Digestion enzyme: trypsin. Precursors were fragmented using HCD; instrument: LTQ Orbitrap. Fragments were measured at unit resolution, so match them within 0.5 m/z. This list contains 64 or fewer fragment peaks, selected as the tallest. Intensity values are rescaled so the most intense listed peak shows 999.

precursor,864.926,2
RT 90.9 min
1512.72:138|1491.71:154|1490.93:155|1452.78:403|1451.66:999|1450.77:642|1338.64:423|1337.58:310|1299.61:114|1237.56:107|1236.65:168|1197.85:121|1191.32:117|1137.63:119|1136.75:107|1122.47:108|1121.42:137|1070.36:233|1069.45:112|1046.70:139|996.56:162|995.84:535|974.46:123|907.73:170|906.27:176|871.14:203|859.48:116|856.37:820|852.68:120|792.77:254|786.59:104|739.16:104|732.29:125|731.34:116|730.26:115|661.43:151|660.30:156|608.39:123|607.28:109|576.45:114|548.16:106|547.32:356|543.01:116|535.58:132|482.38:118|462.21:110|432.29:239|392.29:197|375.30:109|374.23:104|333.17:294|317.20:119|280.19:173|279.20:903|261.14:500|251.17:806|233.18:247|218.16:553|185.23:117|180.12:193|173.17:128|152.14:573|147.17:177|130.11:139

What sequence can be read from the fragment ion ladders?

The precursor ion (m/z 864.926, charge 2+) has a neutral mass of 1727.837 Da.

The y-ion series, read from the C-terminus, with a start of 19.018 (water plus a proton):
y1 147.17: +128.15 = K/Q
y2 218.16: +70.99 = A
y3 333.17: +115.01 = D
y4 432.29: +99.12 = V
y5 547.32: +115.03 = D
y6 660.30: +112.98 = L/I
y7 731.34: +71.04 = A
y8 859.48: +128.14 = K/Q
y9 974.46: +114.98 = D
y11 1236.65: +262.19 = a mass that would fit D + F, or D + M(+15.99), or M + M, or V + Y
y12 1337.58: +100.93 = T
y13 1450.77: +113.19 = L/I
What is left from the last y ion to MH+: 278.07 = a mass that would fit D + Y, or F + M, or M + M(+15.99)

b series, N-terminal end first, starting from the mass of a proton (1.007):
b ion 180.12: +179.11 = a gap that this step does not resolve
b ion 279.20: +99.08 = V
b ion 392.29: +113.09 = L/I
b ion 608.39: +216.10 = a mass that would fit D + T, or E + S
b ion 1069.45: +461.06 = a gap that this step does not resolve

The complement of y 1236.65 lies 115.19 from b 608.39: D
The complement of y 974.46 lies 147.00 from b 608.39: F

These singly charged ions give only part of the sequence: <gap 179.11>VLTDFD(K/Q)ALDVDA(K/Q). L stands for leucine or isoleucine, which have the same mass.

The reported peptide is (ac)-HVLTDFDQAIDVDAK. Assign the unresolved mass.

179.11: (ac)-H, 179.069 by calculation
Whole peptide: calculated 1727.837 Da, measured 1727.837.

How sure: 85%
Peak annotations:
y1: 147.17
y2: 218.16
y3: 333.17
y4: 432.29
y5: 547.32
y6: 660.30
y7: 731.34
y8: 859.48
y9: 974.46
y11: 1236.65
y12: 1337.58
y13: 1450.77
b1: 180.12
b2: 279.20
b3: 392.29
b5: 608.39
b9: 1069.45
y1-NH3: 130.11
b2-H2O: 261.14
b3-H2O: 374.23
a1: 152.14
a2: 251.17
p-H2O²⁺: 856.37
y5 M+1: 548.16
y11 M+1: 1237.56